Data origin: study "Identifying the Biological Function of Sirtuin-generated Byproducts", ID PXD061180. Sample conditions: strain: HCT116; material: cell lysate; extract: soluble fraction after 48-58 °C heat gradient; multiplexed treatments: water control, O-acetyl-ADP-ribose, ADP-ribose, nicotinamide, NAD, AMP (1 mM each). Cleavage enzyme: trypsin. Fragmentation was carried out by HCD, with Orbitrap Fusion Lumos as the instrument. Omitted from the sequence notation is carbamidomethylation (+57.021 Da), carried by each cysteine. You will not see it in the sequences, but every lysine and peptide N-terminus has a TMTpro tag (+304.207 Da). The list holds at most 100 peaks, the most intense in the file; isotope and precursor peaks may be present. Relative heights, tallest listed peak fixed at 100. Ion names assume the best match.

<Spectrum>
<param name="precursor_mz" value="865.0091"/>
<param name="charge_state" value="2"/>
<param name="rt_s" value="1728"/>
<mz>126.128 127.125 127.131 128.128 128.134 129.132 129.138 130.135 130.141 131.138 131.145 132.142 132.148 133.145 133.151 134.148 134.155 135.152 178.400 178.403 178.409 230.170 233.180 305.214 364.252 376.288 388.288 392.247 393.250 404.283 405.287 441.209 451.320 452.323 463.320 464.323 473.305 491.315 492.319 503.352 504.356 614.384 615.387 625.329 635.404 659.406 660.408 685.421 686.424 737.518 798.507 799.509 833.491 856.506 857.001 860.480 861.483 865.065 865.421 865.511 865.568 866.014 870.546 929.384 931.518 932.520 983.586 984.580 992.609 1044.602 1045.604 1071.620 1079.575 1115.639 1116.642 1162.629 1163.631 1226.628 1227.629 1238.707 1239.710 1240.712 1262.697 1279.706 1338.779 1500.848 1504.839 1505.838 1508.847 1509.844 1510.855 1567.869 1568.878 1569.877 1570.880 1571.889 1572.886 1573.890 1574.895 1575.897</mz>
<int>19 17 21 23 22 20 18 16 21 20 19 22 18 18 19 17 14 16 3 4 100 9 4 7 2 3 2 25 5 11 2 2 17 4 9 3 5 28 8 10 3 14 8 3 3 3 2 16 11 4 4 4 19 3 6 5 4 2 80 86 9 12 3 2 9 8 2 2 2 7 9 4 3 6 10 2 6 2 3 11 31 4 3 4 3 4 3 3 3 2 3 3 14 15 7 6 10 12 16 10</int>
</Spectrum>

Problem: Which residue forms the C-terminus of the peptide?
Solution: Lysine [K].

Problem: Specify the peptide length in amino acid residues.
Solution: 11 residues in total.

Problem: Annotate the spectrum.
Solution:
* 451.320 = y(1)
* 614.384 = y(2)
* 685.421 = y(3)
* 798.507 = y(4)
* 983.586 = y(6)
* 1238.707 = y(9)
* 392.247 = b(1)
* 491.315 = b(2)
* 659.406 = b(4)
* 860.480 = b(6)
* 931.518 = b(7)
* 1044.602 = b(8)
* 1115.639 = b(9)
* 473.305 = b(2)-H2O
* 364.252 = a(1)
* 463.320 = a(2)
* 856.506 = precursor-NH3^2
* 441.209 = internal PASNA
* 305.214 = whole tag
* 126.128 = reporter
* 127.125 = reporter
* 127.131 = reporter
* 128.128 = reporter
* 128.134 = reporter
* 129.132 = reporter
* 129.138 = reporter
* 130.135 = reporter
* 130.141 = reporter
* 131.138 = reporter
* 131.145 = reporter
* 132.142 = reporter
* 132.148 = reporter
* 133.145 = reporter
* 133.151 = reporter
* 134.148 = reporter
* 134.155 = reporter
* 135.152 = reporter
* 393.250 = b(1) iso1
* 452.323 = y(1) iso1
* 464.323 = a(2) iso1
* 492.319 = b(2) iso1
* 615.387 = y(2) iso1
* 660.408 = b(4) iso1
* 686.424 = y(3) iso1
* 799.509 = y(4) iso1
* 861.483 = b(6) iso1
* 932.520 = b(7) iso1
* 984.580 = y(6) iso1

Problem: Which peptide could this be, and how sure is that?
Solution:
1. SVPASNAIAYK (99%)

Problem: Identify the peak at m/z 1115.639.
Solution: m/z 1115.639 corresponds to b(9), i.e. the first 9 residues (SVPASNAIA), charge 1+.

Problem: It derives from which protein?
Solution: DENN domain-containing protein 4C (DENND4C, Q5VZ89), residues 198 to 208.

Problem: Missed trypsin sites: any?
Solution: Zero.

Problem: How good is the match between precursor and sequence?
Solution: The m/z calculates to 865.0106, so the error is -1.8 ppm.